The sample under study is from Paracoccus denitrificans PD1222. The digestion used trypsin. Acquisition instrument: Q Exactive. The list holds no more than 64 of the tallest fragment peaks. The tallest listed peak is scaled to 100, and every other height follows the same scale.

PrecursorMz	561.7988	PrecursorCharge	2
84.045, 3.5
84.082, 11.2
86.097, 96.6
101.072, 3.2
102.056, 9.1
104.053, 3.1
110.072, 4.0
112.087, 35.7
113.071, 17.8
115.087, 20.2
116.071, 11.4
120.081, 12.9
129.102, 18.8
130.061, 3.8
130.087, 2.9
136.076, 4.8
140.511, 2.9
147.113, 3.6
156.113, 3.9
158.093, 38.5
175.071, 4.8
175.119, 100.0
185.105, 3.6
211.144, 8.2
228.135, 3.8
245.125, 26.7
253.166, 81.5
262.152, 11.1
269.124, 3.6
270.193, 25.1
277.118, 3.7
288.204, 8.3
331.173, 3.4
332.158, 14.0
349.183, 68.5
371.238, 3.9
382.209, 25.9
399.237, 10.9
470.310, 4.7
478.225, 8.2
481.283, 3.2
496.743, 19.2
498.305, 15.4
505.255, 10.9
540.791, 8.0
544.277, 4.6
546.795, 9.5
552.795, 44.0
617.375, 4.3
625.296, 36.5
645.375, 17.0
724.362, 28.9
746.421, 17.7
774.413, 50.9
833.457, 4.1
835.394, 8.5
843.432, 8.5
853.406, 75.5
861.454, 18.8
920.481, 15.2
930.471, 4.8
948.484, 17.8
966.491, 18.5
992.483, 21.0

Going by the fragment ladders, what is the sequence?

In neutral form, the 2+ precursor at m/z 561.7988 has a mass of 1121.583 Da.

y ions read from the C-terminal end; the starting point is water plus a proton (19.018):
y1 175.119: +156.101 = R
y2 262.152: +87.033 = S
y3 349.183: +87.031 = S
y4 478.225: +129.042 = E
y5 625.296: +147.071 = F
y6 724.362: +99.066 = V
y7 853.406: +129.044 = E
Step from the final y ion to the whole peptide (MH+): 269.18 = a gap (could be L/I + R, in either order)

From a start of one proton (1.007), the b ions read from the N-terminal end:
b2 270.193: +269.186 = a gap (could be L/I + R, in either order)
b3 399.237: +129.044 = E
b4 498.305: +99.068 = V
b5 645.375: +147.070 = F
b6 774.413: +129.038 = E
b7 861.454: +87.041 = S
b8 948.484: +87.030 = S
Final b -> MH+ less water: 156.10 = R

Result: (269.186 Da)EVFESSR, incomplete where a mass is shown.

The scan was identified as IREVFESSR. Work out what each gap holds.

269.186: IR, 269.185 by calculation
The whole peptide comes to 1121.583 Da, against 1121.583 measured.

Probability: 0.99
Identified fragments:
175.12: y1
262.15: y2
349.18: y3
478.23: y4
625.30: y5
724.36: y6
853.41: y7
505.26: y8++
270.19: b2
399.24: b3
498.31: b4
645.38: b5
774.41: b6
861.45: b7
948.48: b8
158.09: y1-NH3
245.13: y2-NH3
331.17: y3-H2O
332.16: y3-NH3
835.39: y7-H2O
992.48: y8-NH3
496.74: y8-NH3++
253.17: b2-NH3
382.21: b3-NH3
481.28: b4-NH3
843.43: b7-H2O
930.47: b8-H2O
371.24: a3
470.31: a4
617.38: a5
746.42: a6
833.46: a7
920.48: a8
552.80: precursor-H2O++
175.07: int SS
277.12: int FE
84.05: immonium E-H2O
86.10: immonium L/I
102.06: immonium E
112.09: immonium R-NH3
120.08: immonium F